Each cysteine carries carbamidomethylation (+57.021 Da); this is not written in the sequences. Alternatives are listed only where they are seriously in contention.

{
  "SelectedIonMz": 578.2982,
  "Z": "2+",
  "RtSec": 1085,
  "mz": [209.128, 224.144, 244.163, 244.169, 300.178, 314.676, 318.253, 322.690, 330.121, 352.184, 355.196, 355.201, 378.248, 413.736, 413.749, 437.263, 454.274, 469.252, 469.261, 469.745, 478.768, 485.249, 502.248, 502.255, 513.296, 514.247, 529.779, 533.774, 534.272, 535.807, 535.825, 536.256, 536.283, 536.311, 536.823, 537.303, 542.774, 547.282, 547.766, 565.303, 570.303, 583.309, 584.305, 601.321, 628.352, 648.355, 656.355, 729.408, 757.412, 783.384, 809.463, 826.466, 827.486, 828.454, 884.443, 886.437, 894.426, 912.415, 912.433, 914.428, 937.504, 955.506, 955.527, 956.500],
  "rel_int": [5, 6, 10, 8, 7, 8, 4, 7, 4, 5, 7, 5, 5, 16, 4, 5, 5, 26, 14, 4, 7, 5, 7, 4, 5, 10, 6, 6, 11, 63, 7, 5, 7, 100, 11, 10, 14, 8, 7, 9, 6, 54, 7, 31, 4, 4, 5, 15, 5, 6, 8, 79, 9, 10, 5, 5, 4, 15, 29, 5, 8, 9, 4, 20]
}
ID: no confident match
Observed mass: 1154.582 Da

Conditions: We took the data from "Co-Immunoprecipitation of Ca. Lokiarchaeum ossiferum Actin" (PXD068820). Sample source (organism): Candidatus Lokiarchaeum ossiferum. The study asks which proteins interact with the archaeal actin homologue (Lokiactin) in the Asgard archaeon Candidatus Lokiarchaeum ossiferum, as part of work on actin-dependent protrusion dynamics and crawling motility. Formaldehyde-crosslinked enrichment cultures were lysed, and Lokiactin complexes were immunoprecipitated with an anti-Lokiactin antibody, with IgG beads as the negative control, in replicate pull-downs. The sample: material: formaldehyde-crosslinked cell lysate; treatment: IgG beads (control); extract: immunoprecipitation, on-bead digest. Digestion protease: trypsin. Instrument of acquisition: timsTOF HT.